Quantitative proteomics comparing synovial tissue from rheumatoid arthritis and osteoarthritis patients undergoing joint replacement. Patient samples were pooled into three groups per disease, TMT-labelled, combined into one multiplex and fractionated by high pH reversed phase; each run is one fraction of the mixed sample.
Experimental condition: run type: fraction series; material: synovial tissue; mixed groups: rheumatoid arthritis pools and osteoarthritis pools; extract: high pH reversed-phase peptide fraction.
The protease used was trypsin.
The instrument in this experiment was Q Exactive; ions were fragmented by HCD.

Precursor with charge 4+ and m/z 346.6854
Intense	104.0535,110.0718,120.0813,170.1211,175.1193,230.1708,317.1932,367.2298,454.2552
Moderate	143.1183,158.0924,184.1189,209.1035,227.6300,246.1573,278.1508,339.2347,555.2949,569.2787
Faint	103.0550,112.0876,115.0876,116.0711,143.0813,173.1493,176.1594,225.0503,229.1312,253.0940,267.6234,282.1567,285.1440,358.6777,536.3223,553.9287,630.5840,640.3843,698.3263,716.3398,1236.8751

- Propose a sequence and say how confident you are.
  [+229.1629]-HMGLFDHAAR
Probability: 0.99
Alternatives: none in contention

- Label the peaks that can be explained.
  175.1193 is y1+, 246.1573 is y2+, 317.1932 is y3+, 454.2552 is y4+, 227.6300 is y4++, 569.2787 is y5+, 285.1440 is y5++, 716.3398 is y6+, 358.6777 is y6++, 367.2298 is b1+, 184.1189 is b1++, 555.2949 is b3+, 278.1508 is b3++, 158.0924 is y1-NH3+, 229.1312 is y2-NH3+, 339.2347 is a1+, 115.0876 is AA-CO internal, 143.0813 is AA internal, 209.1035 is HA internal, 253.0940 is DH internal, 104.0535 is Imm-M, 110.0718 is Imm-H, 112.0876 is Imm-R-NH3, 120.0813 is Imm-F, 230.1708 is cleaved tag

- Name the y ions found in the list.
  y1, y2, y3, y4, y5 and y6.

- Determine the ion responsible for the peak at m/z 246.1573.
  The peak at m/z 246.1573 is assigned to y2+, which represents the last 2 residues (AR), charge 1+.